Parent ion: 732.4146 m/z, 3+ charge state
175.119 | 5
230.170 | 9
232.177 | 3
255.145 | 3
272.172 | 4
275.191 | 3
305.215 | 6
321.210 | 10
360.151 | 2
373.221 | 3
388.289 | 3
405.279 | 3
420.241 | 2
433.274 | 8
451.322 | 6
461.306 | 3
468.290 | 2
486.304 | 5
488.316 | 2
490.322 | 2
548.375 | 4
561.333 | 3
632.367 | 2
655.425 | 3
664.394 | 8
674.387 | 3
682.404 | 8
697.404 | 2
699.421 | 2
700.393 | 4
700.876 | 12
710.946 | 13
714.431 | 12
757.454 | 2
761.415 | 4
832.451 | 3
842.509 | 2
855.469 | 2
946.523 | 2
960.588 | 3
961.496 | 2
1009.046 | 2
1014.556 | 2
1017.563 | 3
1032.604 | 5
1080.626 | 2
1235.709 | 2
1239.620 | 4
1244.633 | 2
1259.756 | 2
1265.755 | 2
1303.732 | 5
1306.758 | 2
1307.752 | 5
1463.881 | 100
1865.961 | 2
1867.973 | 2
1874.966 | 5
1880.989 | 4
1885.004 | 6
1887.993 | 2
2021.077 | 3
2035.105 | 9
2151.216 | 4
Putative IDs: {"(tmtpro)-QQAEAEK(tmtpro)QTSLTPR": "near certain, 99%"}
Calculated monoisotopic mass: 2194.2203 Da | Error: +0.8 ppm | Bond coverage: 12 of 13 | Source protein: ATP-dependent clpX-like chaperone, mitochondrial (Clpx, Q9JHS4) | Residues: 212-225 | Species: Mus musculus | Observed mass: 2194.222 Da | Order not fixed by the main ion series: T9-S10
Peak identities: 175.119 y1, 272.172 y2, 373.221 y3, 486.304 y4, 674.387 y6, 682.404 y9²⁺, 433.274 b1, 561.333 b2, 632.367 b3, 761.415 b4, 832.451 b5, 961.496 b6, 697.404 b7²⁺, 855.469 b10²⁺, 255.145 y2-NH3, 468.290 y4-H2O, 405.279 a1, 305.215 tag ion

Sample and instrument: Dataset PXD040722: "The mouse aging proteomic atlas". Sampled organism(s): Mus musculus. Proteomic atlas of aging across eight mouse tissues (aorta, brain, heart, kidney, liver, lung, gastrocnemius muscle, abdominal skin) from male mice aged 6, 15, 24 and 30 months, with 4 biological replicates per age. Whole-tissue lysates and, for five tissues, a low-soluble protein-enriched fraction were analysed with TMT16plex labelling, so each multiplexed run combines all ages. Conditions of this sample: strain: C57BL/6J; genotype: wild type; mixed in run: ages 6, 15, 24 and 30 months. The proteins underwent trypsin digestion. Spectra were acquired on Orbitrap Fusion Lumos.